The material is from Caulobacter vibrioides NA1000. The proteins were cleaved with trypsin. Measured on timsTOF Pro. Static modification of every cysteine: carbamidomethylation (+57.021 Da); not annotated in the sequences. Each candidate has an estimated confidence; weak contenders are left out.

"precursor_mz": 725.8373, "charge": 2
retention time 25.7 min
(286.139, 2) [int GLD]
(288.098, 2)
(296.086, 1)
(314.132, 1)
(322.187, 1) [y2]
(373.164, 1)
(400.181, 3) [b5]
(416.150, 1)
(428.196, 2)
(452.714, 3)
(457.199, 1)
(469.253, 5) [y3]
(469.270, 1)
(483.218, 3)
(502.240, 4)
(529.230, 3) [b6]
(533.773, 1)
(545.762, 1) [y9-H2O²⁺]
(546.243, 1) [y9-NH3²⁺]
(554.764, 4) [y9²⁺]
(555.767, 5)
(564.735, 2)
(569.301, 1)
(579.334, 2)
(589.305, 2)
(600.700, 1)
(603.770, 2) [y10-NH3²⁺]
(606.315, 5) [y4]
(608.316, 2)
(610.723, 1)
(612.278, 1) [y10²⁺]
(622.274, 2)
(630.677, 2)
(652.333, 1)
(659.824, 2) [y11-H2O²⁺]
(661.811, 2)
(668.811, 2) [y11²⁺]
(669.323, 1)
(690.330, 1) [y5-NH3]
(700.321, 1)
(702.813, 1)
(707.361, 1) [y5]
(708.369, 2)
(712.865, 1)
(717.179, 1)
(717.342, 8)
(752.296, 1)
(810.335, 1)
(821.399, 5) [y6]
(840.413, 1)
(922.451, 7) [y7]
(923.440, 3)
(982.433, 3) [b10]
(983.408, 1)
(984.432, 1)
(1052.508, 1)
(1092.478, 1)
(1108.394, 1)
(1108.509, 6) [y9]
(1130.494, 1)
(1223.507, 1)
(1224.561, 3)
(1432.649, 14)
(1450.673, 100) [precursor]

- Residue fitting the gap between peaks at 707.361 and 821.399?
  Difference 114.038, in line with asparagine (N) (residue mass 114.043).

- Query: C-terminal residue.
  R (arginine).

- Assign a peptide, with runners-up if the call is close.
  1. GGLDGETNTHFFR (99%)

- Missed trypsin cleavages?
  Count: 0.

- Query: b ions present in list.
  b5, b6 and b10.